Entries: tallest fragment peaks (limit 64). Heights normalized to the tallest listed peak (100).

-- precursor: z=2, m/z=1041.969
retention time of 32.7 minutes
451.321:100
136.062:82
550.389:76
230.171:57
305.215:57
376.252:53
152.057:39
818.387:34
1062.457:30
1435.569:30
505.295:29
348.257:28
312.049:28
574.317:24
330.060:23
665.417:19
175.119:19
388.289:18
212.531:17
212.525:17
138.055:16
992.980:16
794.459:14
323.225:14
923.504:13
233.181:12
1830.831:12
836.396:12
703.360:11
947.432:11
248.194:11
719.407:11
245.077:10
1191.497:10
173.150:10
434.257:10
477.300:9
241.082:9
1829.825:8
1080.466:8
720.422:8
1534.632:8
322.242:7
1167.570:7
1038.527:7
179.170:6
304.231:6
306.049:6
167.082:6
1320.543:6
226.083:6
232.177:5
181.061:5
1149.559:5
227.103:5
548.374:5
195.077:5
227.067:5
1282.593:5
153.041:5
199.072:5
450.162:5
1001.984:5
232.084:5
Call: [TMTpro]-AES[Phospho]EDEDEEDVK[TMTpro]
Probability correct: 99%
Other contenders: nothing close
PTMs: a TMTpro tag on the N-terminus, phosphorylation on S3 and a TMTpro tag on K12 | Chemical formula: C70[13C]14H134N15[15N]4O39P | Theoretical neutral mass: 2081.9175 Da | Share of listed intensity explained: 54% | Backbone bonds with an ion: 10 of 11 | From protein: Nucleophosmin (Npm1, Q61937) | Position in protein: 123-134 | Cleavage: one end was not made by the enzyme
Peak labels: {"227.067": "ED-H2O internal", "245.077": "ED internal", "305.215": "tag ion", "348.257": "a1", "376.252": "b1", "451.321": "y1", "477.300": "a2", "505.295": "b2", "550.389": "y2", "574.317": "b3-H3PO4", "665.417": "y3", "703.360": "b4-H3PO4", "794.459": "y4", "818.387": "b5-H3PO4", "923.504": "y5", "947.432": "b6-H3PO4", "992.980": "parent-H3PO4^2", "1038.527": "y6", "1062.457": "b7-H3PO4", "1149.559": "y7-H2O", "1167.570": "y7", "1191.497": "b8-H3PO4", "1282.593": "y8", "1320.543": "b9-H3PO4", "1435.569": "b10-H3PO4", "1534.632": "b11-H3PO4"}

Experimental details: Sample species: Mus musculus. The protease here was trypsin. The mass spectrometer used was Q Exactive HF, with HCD as the fragmentation method.